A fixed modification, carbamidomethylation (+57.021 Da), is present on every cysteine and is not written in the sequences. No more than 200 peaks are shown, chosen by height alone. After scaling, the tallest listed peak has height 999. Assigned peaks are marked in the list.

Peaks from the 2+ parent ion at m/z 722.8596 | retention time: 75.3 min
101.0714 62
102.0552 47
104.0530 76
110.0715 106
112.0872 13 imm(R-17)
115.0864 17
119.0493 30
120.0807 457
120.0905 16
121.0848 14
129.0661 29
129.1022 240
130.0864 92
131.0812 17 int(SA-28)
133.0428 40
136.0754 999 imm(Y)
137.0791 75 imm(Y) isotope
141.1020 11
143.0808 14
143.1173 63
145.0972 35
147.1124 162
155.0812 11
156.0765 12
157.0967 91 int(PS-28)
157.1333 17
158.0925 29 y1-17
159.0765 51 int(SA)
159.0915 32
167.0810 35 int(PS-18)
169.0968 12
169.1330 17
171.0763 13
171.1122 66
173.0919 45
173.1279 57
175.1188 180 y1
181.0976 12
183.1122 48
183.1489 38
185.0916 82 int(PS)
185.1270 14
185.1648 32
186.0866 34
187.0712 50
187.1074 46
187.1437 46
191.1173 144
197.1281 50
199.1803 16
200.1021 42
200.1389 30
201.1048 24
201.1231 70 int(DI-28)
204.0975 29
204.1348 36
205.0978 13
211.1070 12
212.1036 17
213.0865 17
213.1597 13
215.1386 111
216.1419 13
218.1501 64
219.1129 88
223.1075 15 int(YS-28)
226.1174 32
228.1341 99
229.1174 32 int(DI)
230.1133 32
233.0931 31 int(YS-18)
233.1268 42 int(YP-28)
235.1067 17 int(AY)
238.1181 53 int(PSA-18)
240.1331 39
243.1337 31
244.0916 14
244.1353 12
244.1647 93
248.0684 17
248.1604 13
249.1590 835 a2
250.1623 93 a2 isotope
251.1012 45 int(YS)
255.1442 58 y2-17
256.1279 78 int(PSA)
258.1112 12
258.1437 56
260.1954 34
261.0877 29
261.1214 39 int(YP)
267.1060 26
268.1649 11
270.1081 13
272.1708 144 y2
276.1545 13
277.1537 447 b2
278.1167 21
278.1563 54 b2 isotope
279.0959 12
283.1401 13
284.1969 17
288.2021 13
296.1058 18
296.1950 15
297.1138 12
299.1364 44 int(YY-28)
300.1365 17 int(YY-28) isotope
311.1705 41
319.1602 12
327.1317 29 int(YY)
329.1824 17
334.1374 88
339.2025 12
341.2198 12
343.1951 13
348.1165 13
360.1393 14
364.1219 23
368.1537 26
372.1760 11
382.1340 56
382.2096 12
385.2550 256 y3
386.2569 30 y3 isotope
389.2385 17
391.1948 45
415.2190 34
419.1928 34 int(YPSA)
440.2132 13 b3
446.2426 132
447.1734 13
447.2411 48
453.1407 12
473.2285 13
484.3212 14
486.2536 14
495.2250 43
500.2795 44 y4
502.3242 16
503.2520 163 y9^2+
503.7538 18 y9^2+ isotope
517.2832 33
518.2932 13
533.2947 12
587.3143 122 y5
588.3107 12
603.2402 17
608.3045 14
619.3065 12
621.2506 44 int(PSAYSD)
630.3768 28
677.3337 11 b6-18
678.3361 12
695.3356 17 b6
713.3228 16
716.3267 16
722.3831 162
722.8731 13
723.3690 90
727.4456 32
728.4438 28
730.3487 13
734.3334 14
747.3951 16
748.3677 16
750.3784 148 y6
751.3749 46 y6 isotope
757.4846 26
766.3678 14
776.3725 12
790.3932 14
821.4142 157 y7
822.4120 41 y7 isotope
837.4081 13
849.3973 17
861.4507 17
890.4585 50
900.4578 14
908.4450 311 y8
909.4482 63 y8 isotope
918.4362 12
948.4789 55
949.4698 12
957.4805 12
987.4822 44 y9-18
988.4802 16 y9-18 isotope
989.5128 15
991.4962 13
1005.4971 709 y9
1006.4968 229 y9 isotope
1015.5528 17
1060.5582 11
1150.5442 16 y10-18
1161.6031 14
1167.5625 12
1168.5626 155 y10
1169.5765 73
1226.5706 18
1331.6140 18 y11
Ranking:
- IYYPSAYSDIPR | 99%
Chemical formula: C68H97N15O20
Theoretical neutral mass: 1443.7034 Da
Error: +0.8 ppm
Measured neutral mass: 1443.705 Da
Stretches of unproven order: none

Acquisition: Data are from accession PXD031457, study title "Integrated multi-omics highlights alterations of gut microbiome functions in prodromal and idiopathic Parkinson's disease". Conditions of this sample: organism: human gut metagenome; material: feces. Digestion: trypsin. Spectra were acquired on Q Exactive HF.